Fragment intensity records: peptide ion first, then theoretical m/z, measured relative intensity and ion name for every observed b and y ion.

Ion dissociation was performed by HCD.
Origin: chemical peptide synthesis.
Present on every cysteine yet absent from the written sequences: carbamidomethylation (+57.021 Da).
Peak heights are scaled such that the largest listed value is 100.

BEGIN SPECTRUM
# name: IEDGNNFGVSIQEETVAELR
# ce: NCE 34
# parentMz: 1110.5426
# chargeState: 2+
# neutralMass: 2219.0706
#m/z intensidad asignación
175.119 67 y_1
243.134 17 b_2
288.203 54 y_2
358.161 10 b_3
488.283 30 y_4
529.225 7 b_5
587.351 14 y_5
688.399 25 y_6
817.441 22 y_7
946.484 26 y_8
1074.543 48 y_9
1187.627 21 y_10
1274.659 100 y_11
1373.727 14 y_12
1430.749 50 y_13
1577.817 14 y_14
END SPECTRUM

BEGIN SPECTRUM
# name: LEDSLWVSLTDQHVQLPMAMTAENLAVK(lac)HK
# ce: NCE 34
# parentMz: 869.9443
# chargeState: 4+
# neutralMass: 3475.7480
#m/z intensidad asignación
147.113 19 y_1
243.134 100 b_2
284.172 72 y_2
358.161 49 b_3
384.242 3 y_6++
441.264 9 y_7++
445.193 52 b_4
484.288 98 y_3
505.785 7 y_8++
541.304 9 y_9++
558.277 20 b_5
583.356 45 y_4
591.828 14 y_10++
654.393 85 y_5
657.348 11 y_11++
692.866 9 y_12++
697.368 3 y_18+++
744.356 20 b_6
767.477 36 y_6
806.913 47 y_14++
812.404 7 b_14++
843.425 17 b_7
863.455 5 y_15++
876.434 5 b_15++
878.784 9 y_23+++
881.520 64 y_7
932.976 7 b_16++
973.833 5 y_25+++
977.018 4 y_17++
1010.563 84 y_8
1045.548 8 y_18++
1047.022 5 b_18++
1081.600 80 y_9
1109.577 7 y_19++
1167.091 7 y_20++
1182.648 85 y_10
1217.615 18 y_21++
1274.156 6 y_22++
1313.688 44 y_11
1317.673 40 y_23++
1367.207 12 y_24++
1384.725 38 y_12
1460.246 5 y_25++
1515.766 14 y_13
1516.788 8 y_26++
1612.819 72 y_14
1623.801 7 b_14
1725.903 13 y_15
1853.961 11 y_16
1953.030 4 y_17
END SPECTRUM

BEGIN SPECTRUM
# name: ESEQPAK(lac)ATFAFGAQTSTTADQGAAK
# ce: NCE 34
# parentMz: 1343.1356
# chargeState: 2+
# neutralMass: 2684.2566
#m/z intensidad asignación
147.113 26 y_1
289.187 27 y_3
346.208 44 y_4
474.267 39 y_5
589.294 41 y_6
660.331 29 y_7
761.379 28 y_8
862.427 48 y_9
913.426 30 b_8
949.458 38 y_10
1050.506 31 y_11
1161.542 38 b_10
1178.565 52 y_12
1306.623 100 y_14
1453.692 62 y_15
1524.729 63 y_16
END SPECTRUM

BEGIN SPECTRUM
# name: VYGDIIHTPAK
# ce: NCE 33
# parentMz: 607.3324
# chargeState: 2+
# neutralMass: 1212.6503
#m/z intensidad asignación
147.113 67 y_1
218.150 36 y_2
263.139 34 b_2
315.203 28 y_3
416.250 26 y_4
450.235 88 b_8++
476.267 24 y_9++
553.309 29 y_5
557.798 57 y_10++
666.393 21 y_6
894.504 19 y_8
951.526 100 y_9
1114.589 38 y_10
END SPECTRUM

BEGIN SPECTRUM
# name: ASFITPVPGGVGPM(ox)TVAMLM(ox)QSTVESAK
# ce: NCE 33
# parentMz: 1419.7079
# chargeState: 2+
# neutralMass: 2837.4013
#m/z intensidad asignación
147.113 23 y_1
218.150 17 y_2
305.182 50 y_3
306.145 100 b_3
419.229 40 b_4
434.225 63 y_4
520.277 62 b_5
533.293 28 y_5
617.329 32 b_6
634.341 27 y_6
716.398 35 b_7
721.373 42 y_7
849.431 30 y_8
878.420 11 y_16++
996.467 30 y_9
1026.562 13 b_11
1062.013 40 y_21++
1083.583 12 b_12
1109.551 17 y_10
1240.591 13 y_11
1311.628 13 y_12
1812.854 18 y_17
END SPECTRUM

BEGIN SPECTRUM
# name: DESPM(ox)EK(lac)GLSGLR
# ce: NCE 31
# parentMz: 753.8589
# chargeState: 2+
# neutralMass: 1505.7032
#m/z intensidad asignación
175.119 100 y_1
245.077 75 b_2
288.203 10 y_2
332.109 8 b_3
345.224 12 y_3
429.162 3 b_4
432.257 26 y_4
538.234 2 b_9++
539.782 11 y_9++
545.341 8 y_5
576.197 3 b_5
588.308 71 y_10++
602.362 49 y_6
610.261 2 b_11++
631.824 29 y_11++
666.803 2 b_12++
802.478 9 y_7
905.356 3 b_7
931.521 25 y_8
1078.556 5 y_9
1175.609 28 y_10
1262.641 3 y_11
END SPECTRUM

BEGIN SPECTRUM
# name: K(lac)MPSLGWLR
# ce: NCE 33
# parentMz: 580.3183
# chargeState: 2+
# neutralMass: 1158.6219
#m/z intensidad asignación
175.119 7 y_1
288.203 1 y_2
332.164 5 b_2
414.740 9 y_7++
429.217 1 b_3
474.282 1 y_3
531.304 6 y_4
644.388 5 y_5
731.420 10 y_6
828.473 100 y_7
959.513 5 y_8
END SPECTRUM

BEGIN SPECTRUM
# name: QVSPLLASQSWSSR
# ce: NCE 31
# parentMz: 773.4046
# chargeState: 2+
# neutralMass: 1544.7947
#m/z intensidad asignación
175.119 38 y_1
228.134 57 b_2
315.166 35 b_3
349.183 34 y_3
419.196 2 y_7++
511.257 4 y_9++
535.262 10 y_4
616.325 11 y_11++
622.294 18 y_5
638.387 1 b_6
659.841 3 y_12++
709.424 6 b_7
750.353 30 y_6
796.456 1 b_8
837.385 67 y_7
908.422 100 y_8
1011.547 4 b_10
1021.506 46 y_9
1134.590 14 y_10
1231.643 59 y_11
1284.658 2 b_12
1318.675 63 y_12
END SPECTRUM

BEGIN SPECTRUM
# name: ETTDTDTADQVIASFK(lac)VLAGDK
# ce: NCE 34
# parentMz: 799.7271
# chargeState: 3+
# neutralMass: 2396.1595
#m/z intensidad asignación
147.113 26 y_1
231.098 11 b_2
262.140 10 y_2
319.161 26 y_3
390.198 58 y_4
447.172 8 b_4
503.282 56 y_5
548.220 10 b_5
602.351 45 y_6
663.247 10 b_6
802.467 34 y_7
835.332 17 b_8
949.535 24 y_8
950.359 14 b_9
1036.567 68 y_9
1078.417 28 b_10
1107.604 100 y_10
1177.485 15 b_11
1220.688 46 y_11
1319.757 13 y_12
END SPECTRUM

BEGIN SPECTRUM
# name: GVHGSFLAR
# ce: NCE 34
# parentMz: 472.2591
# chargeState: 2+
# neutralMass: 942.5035
#m/z intensidad asignación
157.097 2 b_2
175.119 16 y_1
246.156 2 y_2
294.156 9 b_3
351.178 2 b_4
359.240 2 y_3
385.203 9 b_8++
394.214 67 y_7++
438.210 1 b_5
443.748 1 y_8++
506.309 6 y_4
585.278 1 b_6
593.341 19 y_5
650.362 100 y_6
698.362 1 b_7
769.399 1 b_8
787.421 16 y_7
END SPECTRUM

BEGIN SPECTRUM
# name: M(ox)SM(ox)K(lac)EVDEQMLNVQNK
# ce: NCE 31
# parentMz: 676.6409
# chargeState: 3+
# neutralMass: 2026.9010
#m/z intensidad asignación
147.113 98 y_1
235.075 5 b_2
261.156 35 y_2
356.138 8 b_5++
358.208 17 y_6++
382.110 8 b_3
389.214 11 y_3
405.672 5 b_6++
423.729 2 y_7++
463.186 6 b_7++
487.758 15 y_8++
488.283 36 y_4
527.707 1 b_8++
552.279 1 y_9++
582.226 19 b_4
602.326 40 y_5
657.257 2 b_10++
659.327 100 y_11++
711.269 45 b_5
715.410 49 y_6
810.337 17 b_6
820.354 3 b_13++
846.450 48 y_7
925.364 27 b_7
941.405 3 b_15++
1054.407 5 b_8
1182.465 13 b_9
1313.506 1 b_10
END SPECTRUM